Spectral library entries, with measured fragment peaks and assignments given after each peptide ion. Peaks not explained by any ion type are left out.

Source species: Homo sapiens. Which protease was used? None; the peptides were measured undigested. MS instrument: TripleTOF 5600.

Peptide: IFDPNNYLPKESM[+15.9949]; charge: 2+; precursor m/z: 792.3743
136.08(19%) [imm(Y)]
233.16(19%) [a2]
253.08(12%) [y2]
261.16(11%) [b2]
326.15(19%) [int PNN]
376.19(16%) [b3]
442.23(6%) [int PKES]
468.28(5%) [int LPKE]
587.28(6%) [b5]
589.26(10%) [y5-18]
604.78(14%) [y10^2]
607.28(100%) [y5]
684.31(7%) [b6-17]
720.36(25%) [y6]
883.42(10%) [y7]
977.47(9%) [b8]
997.48(16%) [y8]
1144.56(9%) [y10-64]
1191.55(5%) [y10-17]
1208.57(22%) [y10]
1306.58(15%) [y11-17]
1323.58(7%) [y11]
Confidence: almost certain

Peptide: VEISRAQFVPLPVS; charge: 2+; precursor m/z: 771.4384
229.12(4%) [b2]
284.16(3%) [y3-18]
302.17(55%) [y3]
512.31(11%) [y5]
585.33(3%) [b5]
611.38(4%) [y6]
656.36(3%) [b6]
669.38(5%) [b12^2]
784.44(9%) [b7]
903.50(19%) [a8]
931.50(27%) [b8]
1002.57(19%) [a9]
1030.56(66%) [b9]
1127.64(9%) [b10]
1212.70(53%) [a11]
1240.70(100%) [b11]
Confidence: almost certain